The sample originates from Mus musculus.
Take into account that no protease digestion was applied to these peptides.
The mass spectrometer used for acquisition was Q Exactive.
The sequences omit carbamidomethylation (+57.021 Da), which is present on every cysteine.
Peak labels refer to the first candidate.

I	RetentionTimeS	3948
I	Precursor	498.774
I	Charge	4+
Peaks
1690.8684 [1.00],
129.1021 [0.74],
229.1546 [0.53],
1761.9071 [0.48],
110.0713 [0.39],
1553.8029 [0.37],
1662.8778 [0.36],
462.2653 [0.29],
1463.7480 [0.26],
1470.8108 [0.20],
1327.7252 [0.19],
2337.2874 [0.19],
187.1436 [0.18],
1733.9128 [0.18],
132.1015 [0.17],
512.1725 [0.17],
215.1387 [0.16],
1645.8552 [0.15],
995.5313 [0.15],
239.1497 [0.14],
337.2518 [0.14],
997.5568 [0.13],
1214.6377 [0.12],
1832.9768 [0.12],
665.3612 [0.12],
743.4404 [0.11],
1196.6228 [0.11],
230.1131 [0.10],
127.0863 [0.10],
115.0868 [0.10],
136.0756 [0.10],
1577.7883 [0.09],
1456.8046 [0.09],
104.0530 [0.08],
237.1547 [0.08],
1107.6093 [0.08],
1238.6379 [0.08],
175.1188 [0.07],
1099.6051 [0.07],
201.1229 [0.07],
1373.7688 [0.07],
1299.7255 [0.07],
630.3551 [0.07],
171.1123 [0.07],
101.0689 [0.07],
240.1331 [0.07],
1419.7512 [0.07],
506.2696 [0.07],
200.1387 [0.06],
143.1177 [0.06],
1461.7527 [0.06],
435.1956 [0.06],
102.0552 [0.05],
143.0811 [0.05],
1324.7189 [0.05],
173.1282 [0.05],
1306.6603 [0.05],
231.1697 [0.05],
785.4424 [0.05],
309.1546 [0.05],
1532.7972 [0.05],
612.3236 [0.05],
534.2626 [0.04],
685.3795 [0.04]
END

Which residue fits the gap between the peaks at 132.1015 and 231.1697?
The distance between the peaks is 99.0682, which fits the residue mass of valine (V), 99.0684.

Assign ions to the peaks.
* 132.1015 = y1 +L
* 231.1697 = y2 +V
* 665.3612 = y6
* 230.1131 = b2 +TQ
* 785.4424 = b7
* 1099.6051 = b10 +EGK
* 1214.6377 = b11 +D
* 1327.7252 = b12 +L
* 1553.8029 = b14 +PE
* 1690.8684 = b15 +H
* 1761.9071 = b16 +A
* 1196.6228 = b11-H2O
* 1299.7255 = a12
* 1662.8778 = a15
* 1733.9128 = a16
* 435.1956 = int(PEHA)
* 534.2626 = int(PEHAV)
* 102.0552 = imm(E)
* 110.0713 = imm(H)

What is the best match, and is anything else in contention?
{"TQKKAEVEGKDLPEHAVL": "99%"}

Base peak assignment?
Assignment for m/z 1690.8684: b15, i.e. the first 15 residues (TQKKAEVEGKDLPEH), charge 1+.

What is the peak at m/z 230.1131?
At m/z 230.1131: b2, corresponding to the first 2 residues (TQ), charge 1+.

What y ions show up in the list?
y1, y2 and y6.

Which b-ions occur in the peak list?
b2, b7, b10, b11, b12, b14, b15 and b16.